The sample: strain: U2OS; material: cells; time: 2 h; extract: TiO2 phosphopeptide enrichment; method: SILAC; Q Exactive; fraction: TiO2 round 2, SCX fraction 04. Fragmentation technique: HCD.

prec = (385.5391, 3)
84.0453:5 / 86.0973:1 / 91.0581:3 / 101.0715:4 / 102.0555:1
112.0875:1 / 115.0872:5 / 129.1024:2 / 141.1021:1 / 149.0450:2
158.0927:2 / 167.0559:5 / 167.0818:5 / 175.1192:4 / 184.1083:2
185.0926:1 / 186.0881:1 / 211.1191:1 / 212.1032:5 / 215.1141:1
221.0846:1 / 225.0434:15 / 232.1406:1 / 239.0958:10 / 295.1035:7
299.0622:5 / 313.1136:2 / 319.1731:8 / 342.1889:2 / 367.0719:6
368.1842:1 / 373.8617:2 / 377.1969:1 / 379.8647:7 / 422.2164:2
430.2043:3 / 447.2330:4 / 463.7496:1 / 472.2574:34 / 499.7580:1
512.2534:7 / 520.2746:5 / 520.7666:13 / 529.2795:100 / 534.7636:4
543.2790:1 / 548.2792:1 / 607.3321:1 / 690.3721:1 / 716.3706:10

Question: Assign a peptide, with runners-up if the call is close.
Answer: PNARPATQSGR
Confidence in the match: 0.99
Other contenders: none found

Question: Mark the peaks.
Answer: 84.05 = imm(Q-NH3), 101.07 = imm(Q), 112.09 = imm(R-NH3), 158.09 = y1-NH3, 175.12 = y1, 184.11 = a2, 186.09 = int(NA), 211.12 = b4-H2O++, 212.10 = b2, 215.11 = y2-NH3, 232.14 = y2, 319.17 = y3, 342.19 = int(NAR), 379.86 = precursor-NH3+++, 422.22 = b4-NH3, 430.20 = y4-NH3, 447.23 = y4, 463.75 = y9-NH3++, 472.26 = y9++, 520.27 = y10-H2O++, 520.77 = y10-NH3++, 529.28 = y10++, 548.28 = y5, 607.33 = b6, 690.37 = b7-H2O, 716.37 = y7

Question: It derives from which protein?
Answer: Partitioning defective 3 homolog (PARD3, Q8TEW0), residues 1184 to 1194.

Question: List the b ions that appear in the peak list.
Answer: b2 and b6.